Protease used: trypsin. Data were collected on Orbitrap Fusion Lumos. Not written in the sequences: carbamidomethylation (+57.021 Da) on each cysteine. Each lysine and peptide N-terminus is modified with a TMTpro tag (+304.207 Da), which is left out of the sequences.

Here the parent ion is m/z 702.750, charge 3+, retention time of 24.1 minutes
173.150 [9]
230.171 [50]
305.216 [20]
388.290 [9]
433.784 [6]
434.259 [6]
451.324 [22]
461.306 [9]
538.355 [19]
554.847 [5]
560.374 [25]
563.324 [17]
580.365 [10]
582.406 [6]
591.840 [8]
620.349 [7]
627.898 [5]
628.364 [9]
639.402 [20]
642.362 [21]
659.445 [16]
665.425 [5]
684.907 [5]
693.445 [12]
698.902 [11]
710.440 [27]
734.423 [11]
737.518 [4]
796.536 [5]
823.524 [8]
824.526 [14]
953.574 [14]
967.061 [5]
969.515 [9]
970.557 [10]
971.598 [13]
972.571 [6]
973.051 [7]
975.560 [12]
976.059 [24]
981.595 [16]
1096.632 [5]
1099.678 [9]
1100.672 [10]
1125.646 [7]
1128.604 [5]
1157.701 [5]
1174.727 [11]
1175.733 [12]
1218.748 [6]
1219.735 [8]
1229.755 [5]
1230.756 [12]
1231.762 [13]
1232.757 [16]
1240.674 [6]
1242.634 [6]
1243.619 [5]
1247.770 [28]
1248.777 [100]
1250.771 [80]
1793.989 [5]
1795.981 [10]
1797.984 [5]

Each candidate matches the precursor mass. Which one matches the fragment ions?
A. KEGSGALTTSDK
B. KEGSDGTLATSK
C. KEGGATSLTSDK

KEGSDGTLATSK, candidate B. b and y ions matched to peaks: 5 for A, 16 for B and 5 for C.

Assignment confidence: confident, 99%
Ions assigned:
451.324 y1
538.355 y2
639.402 y3
710.440 y4
823.524 y5
981.595 y7
1096.632 y8
1240.674 y10
737.518 b1
433.784 b2++
1125.646 b5
563.324 b5++
591.840 b6++
642.362 b7++
698.902 b8++
734.423 b9++
305.216 intact tag